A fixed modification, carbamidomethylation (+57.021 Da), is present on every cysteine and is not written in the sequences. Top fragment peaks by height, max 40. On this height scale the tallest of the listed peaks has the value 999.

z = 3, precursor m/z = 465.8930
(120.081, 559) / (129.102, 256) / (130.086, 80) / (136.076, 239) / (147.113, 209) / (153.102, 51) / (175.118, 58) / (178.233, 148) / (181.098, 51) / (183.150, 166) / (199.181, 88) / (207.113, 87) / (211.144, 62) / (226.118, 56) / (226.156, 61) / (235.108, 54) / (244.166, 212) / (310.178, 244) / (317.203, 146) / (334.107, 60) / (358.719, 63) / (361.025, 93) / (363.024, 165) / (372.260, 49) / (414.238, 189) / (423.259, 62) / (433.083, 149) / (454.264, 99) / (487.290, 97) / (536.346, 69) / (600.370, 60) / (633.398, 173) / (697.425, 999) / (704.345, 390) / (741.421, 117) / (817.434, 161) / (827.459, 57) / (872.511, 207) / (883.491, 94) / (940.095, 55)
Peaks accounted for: y6 (697.425), Imm-F (120.081), y1-H2O (129.102), y2 (244.166), y1 (147.113), internal PI-CO (183.150), internal PIDK (454.264), y4 (487.290), y8 (883.491), a2 (207.113), y1-NH3 (130.086), internal PI (211.144), y2-H2O (226.156), internal M(+15.99)GE (334.107), y5 (600.370), b2 (235.108), y3 (372.260)
Peptide call: FSMM(+15.99)GEPIDKPK, 60%; FSM(+15.99)MGEPIDKPK, 40%
Same sequence; the site is what is uncertain.
Measured neutral mass: 1394.657 Da

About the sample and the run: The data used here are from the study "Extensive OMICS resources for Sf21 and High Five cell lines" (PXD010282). Species in the dataset: Spodoptera frugiperda and Trichoplusia ni. The proteins were cleaved with trypsin. Where isotope peaks gave a fragment's charge, it was converted to its singly charged m/z.